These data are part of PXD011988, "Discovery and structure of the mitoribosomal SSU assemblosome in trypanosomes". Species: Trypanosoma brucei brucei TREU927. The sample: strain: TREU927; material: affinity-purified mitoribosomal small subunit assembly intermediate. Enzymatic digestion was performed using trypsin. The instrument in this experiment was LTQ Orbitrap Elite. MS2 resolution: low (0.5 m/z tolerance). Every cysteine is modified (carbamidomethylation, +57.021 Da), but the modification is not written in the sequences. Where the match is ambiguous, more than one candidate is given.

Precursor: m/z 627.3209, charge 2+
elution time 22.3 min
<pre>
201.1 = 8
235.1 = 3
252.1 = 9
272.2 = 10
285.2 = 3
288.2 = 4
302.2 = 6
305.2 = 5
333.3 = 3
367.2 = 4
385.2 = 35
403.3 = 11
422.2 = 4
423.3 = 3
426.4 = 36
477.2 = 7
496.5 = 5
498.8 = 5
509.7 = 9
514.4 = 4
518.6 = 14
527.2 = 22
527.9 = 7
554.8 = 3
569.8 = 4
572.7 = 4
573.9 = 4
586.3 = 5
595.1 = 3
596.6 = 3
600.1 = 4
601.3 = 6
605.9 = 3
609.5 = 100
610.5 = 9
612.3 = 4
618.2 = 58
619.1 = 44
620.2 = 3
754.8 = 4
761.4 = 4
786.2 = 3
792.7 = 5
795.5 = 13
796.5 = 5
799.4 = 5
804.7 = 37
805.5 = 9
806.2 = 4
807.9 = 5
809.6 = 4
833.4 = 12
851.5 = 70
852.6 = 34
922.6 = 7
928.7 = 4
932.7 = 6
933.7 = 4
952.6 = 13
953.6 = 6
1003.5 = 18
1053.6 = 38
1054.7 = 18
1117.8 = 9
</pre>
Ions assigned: 851.5: y7; 426.4: y7^2; 952.6: y8; 1053.6: y9; 527.2: y9^2; 201.1: b2; 302.2: b3; 403.3: b4; 601.3: b6; 305.2: y2-NH3; 833.4: y7-H2O; 518.6: y9-H2O^2; 385.2: b4-H2O; 618.2: precursor-H2O^2; 852.6: y7+i; 953.6: y8+i; 1054.7: y9+i
Proposed sequence: SITTPTTETFR
ID confidence: 0.99
Calculated monoisotopic mass: 1252.6299 Da
Mass error: -2.1 ppm
Backbone bonds with an ion: 4 of 10